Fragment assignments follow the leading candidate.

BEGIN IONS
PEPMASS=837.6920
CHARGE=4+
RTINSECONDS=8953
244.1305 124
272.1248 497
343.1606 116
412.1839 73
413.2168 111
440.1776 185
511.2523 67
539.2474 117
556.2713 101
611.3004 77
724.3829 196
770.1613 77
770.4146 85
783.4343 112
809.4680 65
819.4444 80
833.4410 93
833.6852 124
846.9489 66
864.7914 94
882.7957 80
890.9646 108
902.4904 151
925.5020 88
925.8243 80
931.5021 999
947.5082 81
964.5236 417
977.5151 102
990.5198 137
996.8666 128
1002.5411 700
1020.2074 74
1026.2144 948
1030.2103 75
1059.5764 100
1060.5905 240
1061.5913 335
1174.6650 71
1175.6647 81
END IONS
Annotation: y3 at 413.2168, y15(2+) at 846.9489, y18(2+) at 990.5198, y21(2+) at 1174.6650, y21(3+) at 783.4343, y23(3+) at 864.7914, y24(3+) at 902.4904, y25(3+) at 931.5021, y26(3+) at 964.5236, y27(3+) at 1002.5411, y28(3+) at 1026.2144, b3 at 272.1248, b4 at 343.1606, b6 at 556.2713, y6-18 at 724.3829, b5-17 at 440.1776, b6-17 at 539.2474, b16-18(2+) at 819.4444, a3 at 244.1305, p-17(4+) at 833.4410, p-17(4+) M+1 at 833.6852
Hits:
1. DGVANVSIEDRVISLSGEHSIIGRTMVVHEK, probability 90%
Mods: none
Formula: C142H239N43O48S
Monoisotopic mass: 3346.7303 Da
Bonds covered: 10 of 30
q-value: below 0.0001
Protein: Superoxide dismutase [Cu-Zn] (Sod1, P08228)
Location: 93-123
Taxon: Mus musculus
Observed mass: 3346.739 Da
Order not shown by the fragments: D1-V3, E9-D10, R11-I13, S14-S16, G17-V28, H29-K31

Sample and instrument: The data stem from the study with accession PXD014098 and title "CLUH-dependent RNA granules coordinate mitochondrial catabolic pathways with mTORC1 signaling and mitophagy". The sample derives from Mus musculus. Sample details: material: primary hepatocytes; genotype: liver-specific Cluh knockout. The protease here was trypsin. Which instrument and fragmentation? Q Exactive and HCD.